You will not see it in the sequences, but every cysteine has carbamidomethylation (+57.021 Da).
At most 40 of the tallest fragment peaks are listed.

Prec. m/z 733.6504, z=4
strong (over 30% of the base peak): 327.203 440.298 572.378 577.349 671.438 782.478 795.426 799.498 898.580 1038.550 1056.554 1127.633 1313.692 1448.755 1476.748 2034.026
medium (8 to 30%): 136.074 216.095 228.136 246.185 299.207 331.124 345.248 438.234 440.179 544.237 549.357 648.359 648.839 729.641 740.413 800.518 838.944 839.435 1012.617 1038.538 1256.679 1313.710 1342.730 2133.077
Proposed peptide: RVALHYGTGTISGYISQDNVQVGGLVVK (prob. 99%)
PTMs: none; Elemental formula: C130H211N37O40; Precursor mass error: +3.8 ppm; Order not shown by the fragments: R1-L4, G7-T10, I11-S12, G23-L25, V27-K28
Explained peaks: 136.074 is imm(Y); 228.136 is internal-VQ; 246.185 is y2; 327.203 is internal-VQV; 331.124 is internal-SQD; 345.248 is y3; 440.298 is b4; 549.357 is a5; 572.378 is y6; 577.349 is b5; 648.359 is b13-H2O++; 648.839 is b13-NH3++; 671.438 is y7; 740.413 is b6; 782.478 is y8-NH3; 795.426 is b15++; 799.498 is y8; 838.944 is b16++; 898.580 is y9; 1012.617 is y10; 1038.550 is b10-H2O; 1056.554 is b10; 1127.633 is y11; 1256.679 is b12; 1313.692 is b13; 1342.730 is y13; 1448.755 is a14; 1476.748 is b14; 2034.026 is b19; 2133.077 is b20

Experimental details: Recorded for this sample: organism: Hordeum vulgare; strain: Golden Promise; material: embryo; extract: phosphopeptide enrichment (HAMMOC, titania). The proteins underwent trypsin digestion. For these measurements the instrument was TripleTOF 5600.